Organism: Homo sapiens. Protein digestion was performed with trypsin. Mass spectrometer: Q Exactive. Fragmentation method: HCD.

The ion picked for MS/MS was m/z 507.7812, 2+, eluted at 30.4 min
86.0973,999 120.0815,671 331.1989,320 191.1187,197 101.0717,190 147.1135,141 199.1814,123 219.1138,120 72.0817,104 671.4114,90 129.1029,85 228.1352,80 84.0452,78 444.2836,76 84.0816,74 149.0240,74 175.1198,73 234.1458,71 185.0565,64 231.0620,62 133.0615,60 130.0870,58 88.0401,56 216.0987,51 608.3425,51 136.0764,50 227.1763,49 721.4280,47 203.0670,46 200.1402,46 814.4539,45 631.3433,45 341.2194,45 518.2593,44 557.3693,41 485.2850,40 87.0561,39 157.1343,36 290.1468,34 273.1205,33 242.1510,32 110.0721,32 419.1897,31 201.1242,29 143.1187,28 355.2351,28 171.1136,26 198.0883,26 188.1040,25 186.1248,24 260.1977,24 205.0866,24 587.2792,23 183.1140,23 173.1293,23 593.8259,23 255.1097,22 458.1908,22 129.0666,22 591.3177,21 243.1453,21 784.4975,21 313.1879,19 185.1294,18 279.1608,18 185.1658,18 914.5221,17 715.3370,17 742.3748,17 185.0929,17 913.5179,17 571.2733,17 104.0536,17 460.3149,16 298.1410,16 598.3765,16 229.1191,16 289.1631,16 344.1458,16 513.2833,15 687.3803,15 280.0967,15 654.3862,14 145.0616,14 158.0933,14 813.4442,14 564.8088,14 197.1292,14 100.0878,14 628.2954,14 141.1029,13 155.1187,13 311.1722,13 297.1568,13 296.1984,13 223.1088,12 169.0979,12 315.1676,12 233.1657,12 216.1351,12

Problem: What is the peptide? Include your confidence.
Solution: {"DDINLLPSK": "99%"}

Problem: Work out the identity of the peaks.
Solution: 147.1135 is y1 | 234.1458 is y2 | 331.1989 is y3 | 444.2836 is y4 | 557.3693 is y5 | 671.4114 is y6 | 784.4975 is y7 | 231.0620 is b2 | 344.1458 is b3 | 458.1908 is b4 | 571.2733 is b5 | 129.1029 is y1-18 | 130.0870 is y1-17 | 216.1351 is y2-18 | 313.1879 is y3-18 | 654.3862 is y6-17 | 88.0401 is a1 | 203.0670 is a2 | 341.2194 is int(INL) | 84.0816 is K-17 immonium | 86.0973 is L/I immonium | 87.0561 is N immonium

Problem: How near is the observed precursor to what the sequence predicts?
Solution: m/z (calc) = 507.7769; error = +8.4 ppm.

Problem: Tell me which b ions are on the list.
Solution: b2, b3, b4 and b5.

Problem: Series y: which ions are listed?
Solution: y1, y2, y3, y4, y5, y6 and y7.